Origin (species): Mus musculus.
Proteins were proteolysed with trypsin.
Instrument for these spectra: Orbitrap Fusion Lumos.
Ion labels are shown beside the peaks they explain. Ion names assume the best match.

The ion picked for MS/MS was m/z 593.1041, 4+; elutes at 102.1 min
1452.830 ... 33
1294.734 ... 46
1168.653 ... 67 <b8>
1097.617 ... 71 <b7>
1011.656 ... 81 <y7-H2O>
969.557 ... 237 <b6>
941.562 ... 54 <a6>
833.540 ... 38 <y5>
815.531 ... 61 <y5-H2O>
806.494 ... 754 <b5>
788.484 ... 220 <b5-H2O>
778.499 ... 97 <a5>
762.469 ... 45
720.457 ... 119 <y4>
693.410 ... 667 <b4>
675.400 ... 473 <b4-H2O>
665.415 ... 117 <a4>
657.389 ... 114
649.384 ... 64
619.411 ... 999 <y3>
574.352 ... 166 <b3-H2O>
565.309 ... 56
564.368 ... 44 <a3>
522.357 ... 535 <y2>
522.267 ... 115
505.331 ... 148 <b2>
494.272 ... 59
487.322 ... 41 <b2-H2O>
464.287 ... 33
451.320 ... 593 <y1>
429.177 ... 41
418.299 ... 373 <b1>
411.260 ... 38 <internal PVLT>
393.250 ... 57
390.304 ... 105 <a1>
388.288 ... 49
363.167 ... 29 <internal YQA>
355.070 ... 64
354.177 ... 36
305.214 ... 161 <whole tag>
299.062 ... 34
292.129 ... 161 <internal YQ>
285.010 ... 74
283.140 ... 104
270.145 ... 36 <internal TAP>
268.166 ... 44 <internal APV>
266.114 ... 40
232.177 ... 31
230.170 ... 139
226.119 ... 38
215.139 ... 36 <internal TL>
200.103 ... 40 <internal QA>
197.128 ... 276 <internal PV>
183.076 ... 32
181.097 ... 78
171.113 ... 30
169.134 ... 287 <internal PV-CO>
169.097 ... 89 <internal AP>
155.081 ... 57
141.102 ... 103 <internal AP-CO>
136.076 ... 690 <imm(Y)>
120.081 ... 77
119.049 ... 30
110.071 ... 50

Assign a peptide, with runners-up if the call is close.
(+304.21)-ISSTLYQATAPVLTPAK(+304.21) 0.99

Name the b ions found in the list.
b1, b2, b4, b5, b6, b7 and b8.

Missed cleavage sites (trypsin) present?
Missed sites: 0.

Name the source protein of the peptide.
Dolichyl-diphosphooligosaccharide--protein glycosyltransferase subunit KCP2 (Krtcap2, Q5RL79), residues 111 to 127.

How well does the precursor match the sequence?
The error is +0.4 ppm, given a calculated m/z of 593.1038.